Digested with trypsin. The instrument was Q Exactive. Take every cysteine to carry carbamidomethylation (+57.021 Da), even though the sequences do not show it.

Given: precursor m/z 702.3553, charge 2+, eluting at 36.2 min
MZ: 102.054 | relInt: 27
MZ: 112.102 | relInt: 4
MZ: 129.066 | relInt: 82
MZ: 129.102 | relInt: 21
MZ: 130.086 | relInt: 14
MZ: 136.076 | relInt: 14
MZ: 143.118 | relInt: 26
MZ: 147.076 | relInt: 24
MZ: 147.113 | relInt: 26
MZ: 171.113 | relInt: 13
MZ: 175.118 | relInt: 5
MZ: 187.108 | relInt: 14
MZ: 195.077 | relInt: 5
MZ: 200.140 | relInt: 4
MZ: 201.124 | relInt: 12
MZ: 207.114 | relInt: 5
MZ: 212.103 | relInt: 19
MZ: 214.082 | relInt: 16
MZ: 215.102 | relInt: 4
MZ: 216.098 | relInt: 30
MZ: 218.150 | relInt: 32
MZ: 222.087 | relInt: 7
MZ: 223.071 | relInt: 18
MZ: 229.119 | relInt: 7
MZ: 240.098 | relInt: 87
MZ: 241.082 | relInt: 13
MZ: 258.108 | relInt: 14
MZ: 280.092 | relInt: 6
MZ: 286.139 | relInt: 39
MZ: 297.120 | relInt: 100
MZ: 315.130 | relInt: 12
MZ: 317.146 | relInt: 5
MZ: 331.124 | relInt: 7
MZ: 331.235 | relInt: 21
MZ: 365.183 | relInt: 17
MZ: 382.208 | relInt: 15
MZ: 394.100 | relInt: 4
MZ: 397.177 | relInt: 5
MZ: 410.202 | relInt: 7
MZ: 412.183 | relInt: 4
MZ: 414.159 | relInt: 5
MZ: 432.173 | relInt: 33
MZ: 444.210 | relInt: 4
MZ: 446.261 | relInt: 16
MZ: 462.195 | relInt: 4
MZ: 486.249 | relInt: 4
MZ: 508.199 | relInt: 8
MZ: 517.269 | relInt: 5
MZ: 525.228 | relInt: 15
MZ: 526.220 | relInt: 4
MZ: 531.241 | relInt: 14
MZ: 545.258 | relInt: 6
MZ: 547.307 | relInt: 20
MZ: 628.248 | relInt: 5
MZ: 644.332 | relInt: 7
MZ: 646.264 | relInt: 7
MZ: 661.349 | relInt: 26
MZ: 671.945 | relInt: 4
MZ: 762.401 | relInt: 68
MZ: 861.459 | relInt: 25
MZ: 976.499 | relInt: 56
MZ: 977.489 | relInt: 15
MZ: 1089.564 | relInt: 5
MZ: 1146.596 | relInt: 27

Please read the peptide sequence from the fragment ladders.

The uncharged mass of the precursor at m/z 702.3553 (2+) is 1402.696 Da.

Starting from water plus a proton (19.018), the y series reads from the C-terminus:
y1 147.113: +128.095 = K
y2 218.150: +71.037 = A
y3 331.235: +113.085 = L/I
y4 446.261: +115.026 = D
y5 547.307: +101.046 = T
y6 661.349: +114.042 = N
y7 762.401: +101.052 = T
y8 861.459: +99.058 = V
y9 976.499: +115.040 = D
y10 1089.564: +113.065 = L/I
y11 1146.596: +57.032 = G
The whole peptide (MH+) lies 257.11 above the last y ion, matching perhaps A + W, or E + Q (order unknown)

For the b series, read from the N-terminus and start from a proton (1.007):
b2 258.108: +257.101 = perhaps A + W, or C(+57.02) + P, or E + Q (order unknown)
b3 315.130: +57.022 = G

Sequence with mass gaps: <gap 257.101>GLDVTNTDLAK. Each L may be isoleucine.

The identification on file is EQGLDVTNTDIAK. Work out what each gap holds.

The gap of 257.101 is EQ, calculated 257.101.
Calculated mass 1402.694 Da; observed 1402.696 Da.

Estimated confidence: 99%
Explained peaks:
| m/z | ion |
|---|---|
| 102.05 | a1 |
| 129.10 | y1-H2O |
| 130.09 | y1-NH3 |
| 143.12 | int. GL-CO |
| 147.11 | y1 |
| 171.11 | int. GL |
| 187.11 | int. DV-CO |
| 200.14 | y2-H2O |
| 201.12 | y2-NH3 |
| 215.10 | int. DV |
| 216.10 | int. TN |
| 218.15 | y2 |
| 229.12 | int. LD |
| 240.10 | b2-H2O |
| 241.08 | b2-NH3 |
| 258.11 | b2 |
| 286.14 | int. GLD |
| 297.12 | b3-H2O |
| 315.13 | b3 |
| 317.15 | int. TNT |
| 331.12 | int. NTD |
| 331.24 | y3 |
| 410.20 | b4-H2O |
| 432.17 | int. TNTD |
| 444.21 | int. NTDI |
| 446.26 | y4 |
| 525.23 | b5-H2O |
| 526.22 | b5-NH3 |
| 547.31 | y5 |
| 644.33 | y6-NH3 |
| 661.35 | y6 |
| 762.40 | y7 |
| 861.46 | y8 |
| 976.50 | y9 |
| 1089.56 | y10 |
| 1146.60 | y11 |